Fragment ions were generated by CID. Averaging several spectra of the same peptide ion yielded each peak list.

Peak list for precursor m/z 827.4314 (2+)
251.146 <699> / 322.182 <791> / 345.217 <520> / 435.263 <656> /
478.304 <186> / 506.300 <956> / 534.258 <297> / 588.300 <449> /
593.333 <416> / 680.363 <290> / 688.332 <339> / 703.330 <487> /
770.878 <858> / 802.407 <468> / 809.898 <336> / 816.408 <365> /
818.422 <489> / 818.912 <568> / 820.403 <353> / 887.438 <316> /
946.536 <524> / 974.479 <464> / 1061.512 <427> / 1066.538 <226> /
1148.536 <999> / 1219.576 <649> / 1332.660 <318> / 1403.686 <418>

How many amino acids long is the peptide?
A total of 16 residues.

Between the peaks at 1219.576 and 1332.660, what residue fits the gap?
The gap is 113.084, which matches leucine or isoleucine (L/I), residue mass 113.084.

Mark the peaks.
345.217	y3
588.300	y5
703.330	y6
816.408	y7
887.438	y8
974.479	y9
1061.512	y10
1148.536	y11
1219.576	y12
1332.660	y13
1403.686	y14
770.878	y15++
251.146	b2
322.182	b3
435.263	b4
506.300	b5
593.333	b6
680.363	b7
1066.538	b11
478.304	a5
818.422	p-H2O++
818.912	p-NH3++

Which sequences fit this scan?
LHALASSSALDQDGIR (very strong)

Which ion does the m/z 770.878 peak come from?
m/z 770.878 is y15++: the last 15 residues (HALASSSALDQDGIR), charge 2+.

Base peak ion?
Ion y11 is the peak at m/z 1148.536: the last 11 residues (SSSALDQDGIR), charge 1+.

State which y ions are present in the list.
y3, y5, y6, y7, y8, y9, y10, y11, y12, y13, y14 and y15.